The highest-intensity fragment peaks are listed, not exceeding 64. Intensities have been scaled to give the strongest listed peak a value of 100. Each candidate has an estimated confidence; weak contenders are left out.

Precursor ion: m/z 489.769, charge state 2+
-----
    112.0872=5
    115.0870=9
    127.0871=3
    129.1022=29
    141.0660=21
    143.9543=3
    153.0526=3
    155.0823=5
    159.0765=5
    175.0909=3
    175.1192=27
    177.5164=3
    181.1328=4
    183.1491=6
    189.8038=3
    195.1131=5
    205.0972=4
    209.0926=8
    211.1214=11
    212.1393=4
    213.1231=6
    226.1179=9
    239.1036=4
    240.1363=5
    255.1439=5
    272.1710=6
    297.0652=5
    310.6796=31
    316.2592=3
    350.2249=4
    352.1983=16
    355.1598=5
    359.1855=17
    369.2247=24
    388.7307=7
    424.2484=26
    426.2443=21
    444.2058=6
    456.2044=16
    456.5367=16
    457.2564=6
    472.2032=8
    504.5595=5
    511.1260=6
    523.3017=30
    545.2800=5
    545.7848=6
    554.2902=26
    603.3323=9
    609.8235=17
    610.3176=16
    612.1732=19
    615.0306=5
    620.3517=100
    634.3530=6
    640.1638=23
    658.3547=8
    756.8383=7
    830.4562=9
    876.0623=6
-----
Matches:
1. MARPPGPPR	secure
Calculated mass: 977.5229 Da | Share of listed intensity explained: 50% | Protein's organism: Homo sapiens | Neutral mass: 977.523 Da | Order not shown by the fragments: none
Peak annotations:
-----
    112.0872=5 "immonium R-NH3"
    115.0870=9 "unassigned"
    127.0871=3 "internal-PG-CO"
    129.1022=29 "unassigned"
    141.0660=21 "unassigned"
    143.9543=3 "unassigned"
    153.0526=3 "unassigned"
    155.0823=5 "internal-PG"
    159.0765=5 "unassigned"
    175.0909=3 "a2"
    175.1192=27 "y1"
    177.5164=3 "unassigned"
    181.1328=4 "unassigned"
    183.1491=6 "unassigned"
    189.8038=3 "unassigned"
    195.1131=5 "internal-PP"
    205.0972=4 "unassigned"
    209.0926=8 "unassigned"
    211.1214=11 "unassigned"
    212.1393=4 "unassigned"
    213.1231=6 "unassigned"
    226.1179=9 "unassigned"
    239.1036=4 "unassigned"
    240.1363=5 "unassigned"
    255.1439=5 "y2-NH3"
    272.1710=6 "y2"
    297.0652=5 "unassigned"
    310.6796=31 "y6^2"
    316.2592=3 "unassigned"
    350.2249=4 "unassigned"
    352.1983=16 "y3-NH3"
    355.1598=5 "unassigned"
    359.1855=17 "b3"
    369.2247=24 "y3"
    388.7307=7 "y7^2"
    424.2484=26 "y8^2"
    426.2443=21 "y4"
    444.2058=6 "unassigned"
    456.2044=16 "unassigned"
    456.5367=16 "unassigned"
    457.2564=6 "unassigned"
    472.2032=8 "unassigned"
    504.5595=5 "unassigned"
    511.1260=6 "unassigned"
    523.3017=30 "y5"
    545.2800=5 "unassigned"
    545.7848=6 "unassigned"
    554.2902=26 "unassigned"
    603.3323=9 "unassigned"
    609.8235=17 "unassigned"
    610.3176=16 "b6"
    612.1732=19 "unassigned"
    615.0306=5 "unassigned"
    620.3517=100 "y6"
    634.3530=6 "unassigned"
    640.1638=23 "unassigned"
    658.3547=8 "unassigned"
    756.8383=7 "unassigned"
    830.4562=9 "y8-NH3"
    876.0623=6 "unassigned"
-----

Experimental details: Sample source (organism): Homo sapiens. Fragmentation: HCD.